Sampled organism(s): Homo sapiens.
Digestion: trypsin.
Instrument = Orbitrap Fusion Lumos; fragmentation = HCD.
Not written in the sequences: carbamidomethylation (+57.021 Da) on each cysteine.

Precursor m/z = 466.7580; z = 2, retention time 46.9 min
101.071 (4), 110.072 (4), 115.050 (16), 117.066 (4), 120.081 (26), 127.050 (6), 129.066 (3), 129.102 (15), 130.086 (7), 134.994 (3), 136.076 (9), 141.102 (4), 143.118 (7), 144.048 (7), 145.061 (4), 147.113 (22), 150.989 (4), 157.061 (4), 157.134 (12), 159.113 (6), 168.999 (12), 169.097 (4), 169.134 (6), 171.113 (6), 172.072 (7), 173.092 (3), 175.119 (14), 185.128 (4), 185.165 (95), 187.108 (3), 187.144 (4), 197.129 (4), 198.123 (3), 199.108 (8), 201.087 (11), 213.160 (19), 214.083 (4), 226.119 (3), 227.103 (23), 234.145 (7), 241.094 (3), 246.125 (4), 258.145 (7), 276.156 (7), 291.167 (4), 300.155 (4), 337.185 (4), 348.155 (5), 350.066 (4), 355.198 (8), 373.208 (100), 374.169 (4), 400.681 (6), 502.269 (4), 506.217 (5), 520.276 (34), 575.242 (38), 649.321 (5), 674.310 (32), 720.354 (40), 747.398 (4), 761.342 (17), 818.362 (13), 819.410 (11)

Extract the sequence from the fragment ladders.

The precursor ion at m/z 466.7580 carries charge 2+, so its neutral mass is 931.501 Da.

y-ion ladder, read starting at the C-terminus, from H2O plus a proton (19.018):
y1 147.113: +128.095 = K
y2 276.156: +129.043 = E
y3 373.208: +97.052 = P
y4 520.276: +147.068 = F
y5 649.321: +129.045 = E
y6 720.354: +71.033 = A
Subtract the last y ion from the whole peptide (MH+): 212.15 = a gap consistent with L/I + V

These steps get as far as [212.15 Da]AEFPEK, leaving the gaps open.

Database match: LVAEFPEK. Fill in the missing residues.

- LV: calculated 212.152, observed 212.15
Total: 931.501 Da calculated, 931.501 Da from the precursor.

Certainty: firm, 99%
Fragment annotation: 120.081 Imm-F | 129.102 y1-H2O | 130.086 y1-NH3 | 143.118 internal VA-CO | 147.113 y1 | 171.113 internal VA | 173.092 internal AE-CO | 185.165 a2 | 199.108 internal PE-CO | 201.087 internal AE | 213.160 b2 | 227.103 internal PE | 258.145 y2-H2O | 276.156 y2 | 300.155 internal VAE | 348.155 internal AEF | 355.198 y3-H2O | 373.208 y3 | 374.169 internal EFP | 502.269 y4-H2O | 520.276 y4 | 649.321 y5 | 720.354 y6